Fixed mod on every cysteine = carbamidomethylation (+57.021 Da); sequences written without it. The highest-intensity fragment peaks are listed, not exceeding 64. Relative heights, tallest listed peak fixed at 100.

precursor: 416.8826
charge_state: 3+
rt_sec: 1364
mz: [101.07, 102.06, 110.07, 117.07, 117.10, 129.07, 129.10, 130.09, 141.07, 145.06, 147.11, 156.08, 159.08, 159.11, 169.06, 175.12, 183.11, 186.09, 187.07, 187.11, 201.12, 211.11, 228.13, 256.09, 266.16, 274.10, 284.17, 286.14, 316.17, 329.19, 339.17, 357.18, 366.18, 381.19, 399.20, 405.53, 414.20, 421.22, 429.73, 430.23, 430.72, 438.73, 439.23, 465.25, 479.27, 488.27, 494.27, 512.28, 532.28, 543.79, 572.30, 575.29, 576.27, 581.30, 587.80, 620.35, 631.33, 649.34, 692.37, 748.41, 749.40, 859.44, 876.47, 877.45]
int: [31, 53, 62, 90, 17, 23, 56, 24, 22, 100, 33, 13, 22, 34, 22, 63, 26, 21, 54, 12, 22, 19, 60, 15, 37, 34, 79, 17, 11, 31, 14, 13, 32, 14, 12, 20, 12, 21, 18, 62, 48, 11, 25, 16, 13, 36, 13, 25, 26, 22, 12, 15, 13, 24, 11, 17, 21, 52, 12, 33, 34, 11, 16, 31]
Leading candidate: SGEVQVHLDHK
P(correct): 0.99
Mass error: +0.1 ppm
Bonds covered: 10 of 10
Protein match: beta-galactosidase (Mp_5g08290, A0AAF6BG74)
Measured neutral mass: 1247.626 Da
Residues whose order the peaks leave open: none
Peak annotations: 147.11 -> y1, 284.17 -> y2, 399.20 -> y3, 512.28 -> y4, 649.34 -> y5, 748.41 -> y6, 876.47 -> y7, 438.73 -> y7++, 488.27 -> y8++, 581.30 -> y10++, 145.06 -> b2, 274.10 -> b3, 129.10 -> y1-H2O, 130.09 -> y1-NH3, 266.16 -> y2-H2O, 381.19 -> y3-H2O, 494.27 -> y4-H2O, 631.33 -> y5-H2O, 316.17 -> y5-H2O++, 859.44 -> y7-NH3, 429.73 -> y7-H2O++, 430.23 -> y7-NH3++, 479.27 -> y8-H2O++, 543.79 -> y9-H2O++, 572.30 -> y10-H2O++, 256.09 -> b3-H2O, 117.07 -> a2, 159.08 -> internal GE-CO, 169.06 -> internal GE-H2O, 187.07 -> internal GE, 228.13 -> internal VQ, 286.14 -> internal GEV, 339.17 -> internal EVQ-H2O, 357.18 -> internal EVQ, 366.18 -> internal HLD, 414.20 -> internal GEVQ, 465.25 -> internal VHLD, 101.07 -> Q immonium, 102.06 -> E immonium, 110.07 -> H immonium

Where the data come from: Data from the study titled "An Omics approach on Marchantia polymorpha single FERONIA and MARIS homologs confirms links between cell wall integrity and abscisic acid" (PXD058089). The sample analysed here came from Marchantia polymorpha. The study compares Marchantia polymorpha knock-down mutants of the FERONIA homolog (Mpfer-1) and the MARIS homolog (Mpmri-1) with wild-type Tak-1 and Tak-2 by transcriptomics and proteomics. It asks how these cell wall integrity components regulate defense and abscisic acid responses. Digestion was done with trypsin. Instrument: Q Exactive Plus; fragmentation: HCD.